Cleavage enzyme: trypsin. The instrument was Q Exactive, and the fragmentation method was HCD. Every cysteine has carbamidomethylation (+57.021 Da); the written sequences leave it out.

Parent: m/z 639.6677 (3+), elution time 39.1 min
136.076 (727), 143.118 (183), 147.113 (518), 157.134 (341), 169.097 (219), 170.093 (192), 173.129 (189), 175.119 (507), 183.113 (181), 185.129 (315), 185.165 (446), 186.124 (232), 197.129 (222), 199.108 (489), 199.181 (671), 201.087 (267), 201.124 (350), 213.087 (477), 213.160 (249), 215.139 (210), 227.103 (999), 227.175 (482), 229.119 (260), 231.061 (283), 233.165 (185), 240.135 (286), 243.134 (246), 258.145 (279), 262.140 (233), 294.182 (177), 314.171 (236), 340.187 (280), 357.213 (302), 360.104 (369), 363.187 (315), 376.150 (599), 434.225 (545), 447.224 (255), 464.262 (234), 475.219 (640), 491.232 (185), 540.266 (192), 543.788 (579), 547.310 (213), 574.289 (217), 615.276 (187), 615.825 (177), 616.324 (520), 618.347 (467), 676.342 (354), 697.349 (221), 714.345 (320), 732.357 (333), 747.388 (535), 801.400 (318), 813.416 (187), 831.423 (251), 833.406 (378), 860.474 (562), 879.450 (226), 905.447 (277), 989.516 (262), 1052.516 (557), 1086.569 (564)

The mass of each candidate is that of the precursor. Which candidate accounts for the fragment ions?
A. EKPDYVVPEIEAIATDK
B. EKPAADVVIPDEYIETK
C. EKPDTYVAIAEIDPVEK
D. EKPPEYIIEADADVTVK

The answer is A.

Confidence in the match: 0.99
Marked peaks:
147.113 y(1)
262.140 y(2)
363.187 y(3)
434.225 y(4)
547.310 y(5)
618.347 y(6)
747.388 y(7)
860.474 y(8)
989.516 y(9)
1086.569 y(10)
543.788 y(10)²⁺
258.145 b(2)
732.357 b(6)
831.423 b(7)
240.135 b(2)-H2O
169.097 b(3)-H2O²⁺
227.103 b(4)-NH3²⁺
615.276 b(5)-H2O
714.345 b(6)-H2O
813.416 b(7)-H2O
314.171 int. IEA
340.187 int. PEI
357.213 int. AIAT
376.150 int. PDY
475.219 int. PDYV
540.266 int. PEIEA
574.289 int. PDYVV
136.076 immonium Y
Probably mixed in: IIFAGTPDFAAR/2 at m/z 639.85, with y(1) 175.119, b(2) 227.175, y(4) 464.262, y(6) 676.342, y(9) 905.447, y(10) 1052.516